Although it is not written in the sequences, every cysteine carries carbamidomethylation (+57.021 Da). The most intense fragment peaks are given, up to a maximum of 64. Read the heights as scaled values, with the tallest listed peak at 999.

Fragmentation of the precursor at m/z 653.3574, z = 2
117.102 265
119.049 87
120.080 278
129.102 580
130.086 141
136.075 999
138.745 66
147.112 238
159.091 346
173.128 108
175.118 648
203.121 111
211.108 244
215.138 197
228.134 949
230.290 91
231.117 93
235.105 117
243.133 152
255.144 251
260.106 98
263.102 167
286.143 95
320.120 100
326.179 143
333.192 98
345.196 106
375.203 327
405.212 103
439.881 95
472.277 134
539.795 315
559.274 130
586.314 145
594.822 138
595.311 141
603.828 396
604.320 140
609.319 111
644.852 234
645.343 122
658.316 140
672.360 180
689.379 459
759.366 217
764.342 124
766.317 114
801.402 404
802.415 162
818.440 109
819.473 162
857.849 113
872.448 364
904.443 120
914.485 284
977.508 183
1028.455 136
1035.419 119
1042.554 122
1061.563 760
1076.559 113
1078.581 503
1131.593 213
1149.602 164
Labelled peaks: 175.118 (y1); 689.379 (y5); 345.196 (y5^2); 1078.581 (y8); 539.795 (y8^2); 603.828 (y9^2); 228.134 (b2); 375.203 (b3); 1131.593 (b9); 559.274 (y4-17); 672.360 (y5-17); 801.402 (y6-17); 914.485 (y7-17); 1061.563 (y8-17); 594.822 (y9-18^2); 595.311 (y9-17^2); 211.108 (b2-17); 644.852 (parent-17^2); 215.138 (int LE-28); 243.133 (int LE); 120.080 (imm F)
Best hit: VQFLELNMRR, 0.99
Modified residues: none; Molecular formula: C57H96N18O15S; Calculated mass: 1304.7023 Da; Share of listed intensity explained: 48%; Backbone bonds with an ion: 5 of 9; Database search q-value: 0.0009; Precursor neutral mass: 1304.700 Da; Stretches of unproven order: L4-E5, L6-R9

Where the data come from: Taxon: Homo sapiens. Sample details: material: retinal pigment epithelium, organelle-enriched fraction; clinical group: early AMD (Minnesota Grading System stage 2). Proteolysis: trypsin. Measured on Orbitrap Fusion Lumos.